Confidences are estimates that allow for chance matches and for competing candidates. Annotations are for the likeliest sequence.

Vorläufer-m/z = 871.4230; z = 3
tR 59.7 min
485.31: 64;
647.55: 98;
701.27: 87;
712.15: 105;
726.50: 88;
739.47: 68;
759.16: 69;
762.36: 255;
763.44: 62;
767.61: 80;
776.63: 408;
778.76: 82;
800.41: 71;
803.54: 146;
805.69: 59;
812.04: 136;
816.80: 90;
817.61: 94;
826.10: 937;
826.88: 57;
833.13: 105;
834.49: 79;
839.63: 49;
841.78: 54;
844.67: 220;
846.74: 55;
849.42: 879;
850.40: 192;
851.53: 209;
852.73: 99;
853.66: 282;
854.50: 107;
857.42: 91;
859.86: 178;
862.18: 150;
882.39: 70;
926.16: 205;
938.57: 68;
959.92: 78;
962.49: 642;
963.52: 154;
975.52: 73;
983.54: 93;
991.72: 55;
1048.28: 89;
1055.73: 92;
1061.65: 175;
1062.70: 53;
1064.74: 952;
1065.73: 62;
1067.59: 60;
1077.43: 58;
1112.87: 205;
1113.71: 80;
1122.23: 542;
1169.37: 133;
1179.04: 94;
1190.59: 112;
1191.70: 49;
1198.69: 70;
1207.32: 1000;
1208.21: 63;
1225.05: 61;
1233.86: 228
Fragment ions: 762.36 -> y6, 849.42 -> y7, 962.49 -> y8, 1061.65 -> y9, 1190.59 -> y10, 833.13 -> y14++, 1064.74 -> y18++, 1122.23 -> y19++, 1179.04 -> y20++, 1207.32 -> y21++, 485.31 -> b5, 851.53 -> b8, 647.55 -> b12++, 712.15 -> b13++, 776.63 -> b14++, 826.10 -> b15++, 882.39 -> b16++, 926.16 -> b17++, 983.54 -> b18++, 1048.28 -> b19++, 1169.37 -> b21++, 1233.86 -> b22++, 1055.73 -> y18-H2O++, 834.49 -> b8-NH3, 763.44 -> y6 M+1, 850.40 -> y7 M+1, 963.52 -> y8 M+1, 1062.70 -> y9 M+1, 1191.70 -> y10 M+1
Possible identities:
1. AQGLDPLRPESEEEVLSDEELEK	0.99
Modifications: none | Elemental formula: C110H178N28O45 | Monoisotopic mass: 2611.2501 Da | Precursor mass error: -1.1 ppm | Matched intensity: 71% | Bond coverage: 16 of 22 | Protein: ABC-2 type transport system ATP-binding protein (SAMN02745229_01063, A0A1M5WLF3)

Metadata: The sample: medium: YCFA medium. Digested with trypsin. Fragmentation by CID. Fragments were measured at unit resolution, so match them within 0.5 m/z.